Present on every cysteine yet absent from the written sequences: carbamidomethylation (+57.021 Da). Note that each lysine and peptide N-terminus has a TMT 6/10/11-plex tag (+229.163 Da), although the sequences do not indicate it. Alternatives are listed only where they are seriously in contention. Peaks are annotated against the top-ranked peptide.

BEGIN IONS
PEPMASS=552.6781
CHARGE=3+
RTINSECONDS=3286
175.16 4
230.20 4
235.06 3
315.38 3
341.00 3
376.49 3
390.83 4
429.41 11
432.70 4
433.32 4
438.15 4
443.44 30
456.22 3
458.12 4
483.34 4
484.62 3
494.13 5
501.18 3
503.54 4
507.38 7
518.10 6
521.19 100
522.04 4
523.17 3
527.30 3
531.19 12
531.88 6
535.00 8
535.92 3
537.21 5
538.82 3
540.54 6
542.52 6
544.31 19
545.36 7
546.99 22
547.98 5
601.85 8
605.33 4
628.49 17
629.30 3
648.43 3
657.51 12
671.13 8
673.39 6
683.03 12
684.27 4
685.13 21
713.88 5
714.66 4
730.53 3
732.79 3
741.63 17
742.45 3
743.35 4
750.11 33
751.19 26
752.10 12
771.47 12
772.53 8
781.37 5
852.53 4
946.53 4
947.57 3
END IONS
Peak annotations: 175.16 = y(1), 771.47 = y(7), 657.51 = y(10)^2+, 443.44 = b(4)^2+, 628.49 = b(8)^2+, 685.13 = b(9)^2+, 741.63 = b(10)^2+, 546.99 = precursor-H2O^3+, 772.53 = y(7) isotope
Candidate: IKGQPESGILR, probability 99%
Modified residues: only the fixed ones | Chemical formula: C68[13C]8H132N18[15N]2O20 | Monoisotopic mass: 1655.0136 Da | Precursor mass error: -0.7 ppm | Intensity explained: 25% | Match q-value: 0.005 | From protein: Ubiquitin carboxyl-terminal hydrolase 8 (USP8, P40818) | Neutral mass: 1655.012 Da

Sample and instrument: The sample was sourced from Homo sapiens. Sample details: fraction: 17. Protease used: trypsin. Fragment spectra were generated by CID and measured on Orbitrap Fusion Lumos. The fragment scans are low resolution (about ±0.5 m/z).